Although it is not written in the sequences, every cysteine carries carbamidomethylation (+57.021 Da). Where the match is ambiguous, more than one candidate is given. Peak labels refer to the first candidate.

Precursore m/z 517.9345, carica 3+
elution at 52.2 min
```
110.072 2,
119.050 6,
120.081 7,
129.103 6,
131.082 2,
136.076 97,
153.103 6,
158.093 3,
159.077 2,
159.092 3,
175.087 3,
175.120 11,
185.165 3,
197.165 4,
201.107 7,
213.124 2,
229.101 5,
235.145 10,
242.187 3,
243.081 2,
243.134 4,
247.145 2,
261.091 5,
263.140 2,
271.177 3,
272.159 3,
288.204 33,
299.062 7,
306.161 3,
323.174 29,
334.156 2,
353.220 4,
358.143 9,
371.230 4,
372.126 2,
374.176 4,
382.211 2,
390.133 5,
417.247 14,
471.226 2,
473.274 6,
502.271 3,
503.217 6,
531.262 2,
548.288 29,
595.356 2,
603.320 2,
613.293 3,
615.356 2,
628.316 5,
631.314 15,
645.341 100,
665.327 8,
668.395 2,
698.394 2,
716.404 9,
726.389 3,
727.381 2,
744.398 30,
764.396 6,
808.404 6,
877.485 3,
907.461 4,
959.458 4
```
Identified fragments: y1 175.120; y2 288.204; y3 417.247; y4 548.288; y5 645.341; y5^2 323.174; y6 808.404; b2 242.187; b3 371.230; b4 502.271; b5 631.314; b6 744.398; b7 907.461; y1-NH3 158.093; y2-NH3 271.177; y4-NH3 531.262; y5-NH3 628.316; b3-H2O 353.220; b6-H2O 726.389; a5 603.320; a6 716.404; internal PM-CO 201.107; internal PM 229.101; internal EM-H2O 243.081; internal LE 243.134; internal EM 261.091; internal PME 358.143; internal EME-H2O 372.126; internal LEM 374.176; internal EME 390.133; internal PMEI 471.226; internal LEME 503.217; immonium Y 136.076
Possible sequences: {"KLEMELYPMEIR": "99%"}
Mass error: -1.3 ppm
Intensity explained: 80%
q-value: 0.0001
Observed mass: 1550.782 Da
Residues whose order the peaks leave open: K1-L2
Probably co-isolated: SALVDFDLR (2+), giving b2 159.077; b3 272.159; y5 665.327; y6 764.396; y7 877.485

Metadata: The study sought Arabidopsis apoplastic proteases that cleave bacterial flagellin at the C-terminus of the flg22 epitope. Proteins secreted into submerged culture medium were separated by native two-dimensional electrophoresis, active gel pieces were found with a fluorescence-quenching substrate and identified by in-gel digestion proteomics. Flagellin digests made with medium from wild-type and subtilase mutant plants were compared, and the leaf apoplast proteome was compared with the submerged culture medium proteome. Recorded for this sample: organism: Arabidopsis thaliana; strain: Columbia; material: submerged culture medium; genotype: wild type; medium: B5 liquid medium with 1% sucrose; extract: Lys-C/trypsin digest. Enzymatic digestion was performed using trypsin. Data were collected with HCD fragmentation on Q Exactive.